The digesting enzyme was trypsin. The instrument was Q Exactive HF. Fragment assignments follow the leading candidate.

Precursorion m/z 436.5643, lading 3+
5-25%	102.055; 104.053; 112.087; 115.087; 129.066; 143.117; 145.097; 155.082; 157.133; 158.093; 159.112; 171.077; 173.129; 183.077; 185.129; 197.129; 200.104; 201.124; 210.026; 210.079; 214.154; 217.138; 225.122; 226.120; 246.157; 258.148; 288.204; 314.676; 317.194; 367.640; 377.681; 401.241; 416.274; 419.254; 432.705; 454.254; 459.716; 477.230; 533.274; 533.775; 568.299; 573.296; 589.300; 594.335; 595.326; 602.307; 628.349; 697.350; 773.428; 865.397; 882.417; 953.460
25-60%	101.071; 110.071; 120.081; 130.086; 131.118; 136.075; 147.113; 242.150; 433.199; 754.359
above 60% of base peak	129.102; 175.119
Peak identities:
  175.119 y(1)
  246.157 y(2)
  317.194 y(3)
  454.254 y(4)
  568.299 y(5)
  697.350 y(6)
  754.359 y(7)
  377.681 y(7)^2
  882.417 y(8)
  953.460 y(9)
  477.230 y(9)^2
  533.775 y(10)^2
  242.150 b(2)
  158.093 y(1)-NH3
  865.397 y(8)-NH3
  432.705 y(8)-H2O^2
  433.199 y(8)-NH3^2
  589.300 y(11)-NH3^2
  225.122 b(2)-NH3
  594.335 b(6)-NH3
  214.154 a(2)
  101.071 imm Q
  102.055 imm E
  110.071 imm H
  112.087 imm R-NH3
Rank 1: IQLAQGENHAAR, high
Elemental formula: C54H90N20O18
Monoisotopic mass: 1306.6742 Da
Explained intensity: 45%
Cleavages seen: 10 of 11
Residues the ladder does not order: I1-Q2